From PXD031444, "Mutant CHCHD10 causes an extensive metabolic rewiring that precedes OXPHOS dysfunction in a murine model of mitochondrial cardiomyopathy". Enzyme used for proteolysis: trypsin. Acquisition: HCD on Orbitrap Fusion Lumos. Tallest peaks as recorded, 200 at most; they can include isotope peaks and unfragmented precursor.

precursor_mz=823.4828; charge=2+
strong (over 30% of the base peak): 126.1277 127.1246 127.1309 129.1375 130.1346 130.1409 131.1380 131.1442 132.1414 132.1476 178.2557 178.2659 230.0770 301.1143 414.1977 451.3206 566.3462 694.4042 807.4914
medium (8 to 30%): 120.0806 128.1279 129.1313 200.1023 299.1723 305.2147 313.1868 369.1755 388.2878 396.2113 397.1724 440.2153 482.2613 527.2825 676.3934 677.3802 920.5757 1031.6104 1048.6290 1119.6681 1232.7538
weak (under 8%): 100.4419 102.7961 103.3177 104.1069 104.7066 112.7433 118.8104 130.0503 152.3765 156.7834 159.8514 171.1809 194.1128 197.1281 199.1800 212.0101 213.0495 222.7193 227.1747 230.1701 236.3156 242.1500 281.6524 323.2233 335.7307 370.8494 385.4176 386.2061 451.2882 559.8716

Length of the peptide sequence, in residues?
Peptide length = 12 residues.

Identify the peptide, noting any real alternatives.
DNALLAQLIQDK[+304.2071], 0.90

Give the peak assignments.
126.1277,tag reporter
127.1246,tag reporter
127.1309,tag reporter
128.1279,tag reporter
129.1313,tag reporter
129.1375,tag reporter
130.1346,tag reporter
130.1409,tag reporter
131.1380,tag reporter
131.1442,tag reporter
132.1414,tag reporter
132.1476,tag reporter
199.1800,int(LL-CO)
200.1023,int(AQ)
213.0495,b2-NH3
227.1747,int(LL)
230.0770,b2
242.1500,int(QL)
299.1723,int(NAL)
301.1143,b3
305.2147,tag ion
313.1868,int(LAQ)
386.2061,a4
397.1724,b4-NH3
414.1977,b4
451.3206,y1
527.2825,b5
566.3462,y2
676.3934,y3-H2O
677.3802,y3-NH3
694.4042,y3
807.4914,y4
920.5757,y5
1031.6104,y6-NH3
1048.6290,y6
1119.6681,y7
1232.7538,y8